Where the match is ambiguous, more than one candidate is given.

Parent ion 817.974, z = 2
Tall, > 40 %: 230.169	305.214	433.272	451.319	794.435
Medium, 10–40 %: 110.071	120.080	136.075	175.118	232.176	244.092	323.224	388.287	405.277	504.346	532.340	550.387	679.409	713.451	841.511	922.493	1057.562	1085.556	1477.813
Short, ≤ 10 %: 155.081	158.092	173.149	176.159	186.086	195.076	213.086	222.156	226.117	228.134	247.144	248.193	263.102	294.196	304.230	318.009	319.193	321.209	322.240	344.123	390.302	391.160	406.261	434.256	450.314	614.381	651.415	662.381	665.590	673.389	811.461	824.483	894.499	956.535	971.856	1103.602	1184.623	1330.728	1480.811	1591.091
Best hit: [TMTpro]-QVFDQYVK[TMTpro]
Confidence in the match: 99%
Other contenders: none close
Modifications: a TMTpro tag on the N-terminus and a TMTpro tag on K8
Formula: C64[13C]14H121N13[15N]4O20
Calculated mass: 1633.9325 Da
Taxon: Mus musculus
Observed mass: 1633.933 Da
Order not shown by the fragments: none
Identified fragments: y1 (451.319), y2 (550.387), y3 (713.451), y4 (841.511), y5 (956.535), y6 (1103.602), b1 (433.272), b2 (532.340), b3 (679.409), b4 (794.435), b5 (922.493), b6 (1085.556), b7 (1184.623), y4-NH3 (824.483), b3-NH3 (662.381), a1 (405.277), a2 (504.346), a3 (651.415), a5 (894.499), a6 (1057.562), internal DQ (244.092), internal VF (247.144), internal FD (263.102), internal FDQ (391.160), Imm-F (120.080), Imm-Y (136.075), whole tag (305.214)

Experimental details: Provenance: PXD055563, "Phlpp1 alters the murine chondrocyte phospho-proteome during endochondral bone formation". Species: Mus musculus. The sample: material: chondrocytes; extract: total protein (unenriched); fraction: 09. For digestion, trypsin was used. Acquisition instrument: Orbitrap Fusion Lumos.